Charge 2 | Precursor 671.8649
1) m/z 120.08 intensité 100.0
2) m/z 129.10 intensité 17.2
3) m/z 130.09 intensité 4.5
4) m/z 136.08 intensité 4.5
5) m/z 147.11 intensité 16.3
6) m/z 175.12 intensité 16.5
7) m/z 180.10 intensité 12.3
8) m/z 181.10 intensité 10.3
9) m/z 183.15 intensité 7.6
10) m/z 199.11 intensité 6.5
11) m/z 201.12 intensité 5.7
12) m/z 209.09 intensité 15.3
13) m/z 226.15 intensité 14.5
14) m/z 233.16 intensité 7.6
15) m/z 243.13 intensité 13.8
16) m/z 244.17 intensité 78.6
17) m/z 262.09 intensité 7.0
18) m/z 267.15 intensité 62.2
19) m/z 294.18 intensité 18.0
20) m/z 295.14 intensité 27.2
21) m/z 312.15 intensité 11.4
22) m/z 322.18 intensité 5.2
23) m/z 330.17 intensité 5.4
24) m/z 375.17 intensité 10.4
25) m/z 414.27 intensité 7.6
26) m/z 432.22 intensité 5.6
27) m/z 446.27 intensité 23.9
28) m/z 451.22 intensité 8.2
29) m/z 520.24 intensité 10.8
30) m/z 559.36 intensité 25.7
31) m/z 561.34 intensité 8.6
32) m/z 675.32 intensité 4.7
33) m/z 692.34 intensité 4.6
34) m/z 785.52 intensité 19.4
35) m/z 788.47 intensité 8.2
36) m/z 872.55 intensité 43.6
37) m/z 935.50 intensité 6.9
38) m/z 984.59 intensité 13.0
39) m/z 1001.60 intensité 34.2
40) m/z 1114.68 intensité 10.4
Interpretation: FFLM(+15.99)NLFGIPK
Match confidence: 0.99
Modified residues: oxidation on M4
Chemical formula: C67H99N13O14S
Monoisotopic mass: 1341.7155 Da
Error: -0.2 ppm
Explained intensity: 54%
Neutral mass: 1341.715 Da
Order not shown by the fragments: N5-L6, G8-I9
Fragment matches:
1) m/z 120.08 intensité 100.0 "immonium F"
2) m/z 129.10 intensité 17.2 "y(1)-H2O+"
3) m/z 130.09 intensité 4.5 "y(1)-NH3+"
4) m/z 136.08 intensité 4.5 "n/a"
5) m/z 147.11 intensité 16.3 "y(1)+"
6) m/z 175.12 intensité 16.5 "n/a"
7) m/z 180.10 intensité 12.3 "n/a"
8) m/z 181.10 intensité 10.3 "n/a"
9) m/z 183.15 intensité 7.6 "n/a"
10) m/z 199.11 intensité 6.5 "n/a"
11) m/z 201.12 intensité 5.7 "n/a"
12) m/z 209.09 intensité 15.3 "n/a"
13) m/z 226.15 intensité 14.5 "y(2)-H2O+"
14) m/z 233.16 intensité 7.6 "n/a"
15) m/z 243.13 intensité 13.8 "n/a"
16) m/z 244.17 intensité 78.6 "y(2)+"
17) m/z 262.09 intensité 7.0 "internal-M(+15.99)N"
18) m/z 267.15 intensité 62.2 "a(2)+"
19) m/z 294.18 intensité 18.0 "n/a"
20) m/z 295.14 intensité 27.2 "b(2)+"
21) m/z 312.15 intensité 11.4 "n/a"
22) m/z 322.18 intensité 5.2 "n/a"
23) m/z 330.17 intensité 5.4 "n/a"
24) m/z 375.17 intensité 10.4 "internal-LM(+15.99)N"
25) m/z 414.27 intensité 7.6 "y(4)+"
26) m/z 432.22 intensité 5.6 "internal-NLFG"
27) m/z 446.27 intensité 23.9 "n/a"
28) m/z 451.22 intensité 8.2 "n/a"
29) m/z 520.24 intensité 10.8 "n/a"
30) m/z 559.36 intensité 25.7 "n/a"
31) m/z 561.34 intensité 8.6 "y(5)+"
32) m/z 675.32 intensité 4.7 "n/a"
33) m/z 692.34 intensité 4.6 "n/a"
34) m/z 785.52 intensité 19.4 "n/a"
35) m/z 788.47 intensité 8.2 "y(7)+"
36) m/z 872.55 intensité 43.6 "n/a"
37) m/z 935.50 intensité 6.9 "y(8)+"
38) m/z 984.59 intensité 13.0 "y(9)-CH4SO+"
39) m/z 1001.60 intensité 34.2 "n/a"
40) m/z 1114.68 intensité 10.4 "n/a"

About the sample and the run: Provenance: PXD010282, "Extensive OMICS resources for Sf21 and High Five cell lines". Species in the dataset: Spodoptera frugiperda and Trichoplusia ni. Sample conditions: strain: Sf21; material: cells; extract: tryptic peptides, high pH reversed-phase prefractionated; method: MaxQuant Andromeda peak list, HCD FTMS. Proteins were digested with trypsin. The software merged each recognised isotope cluster into one peak at charge 1.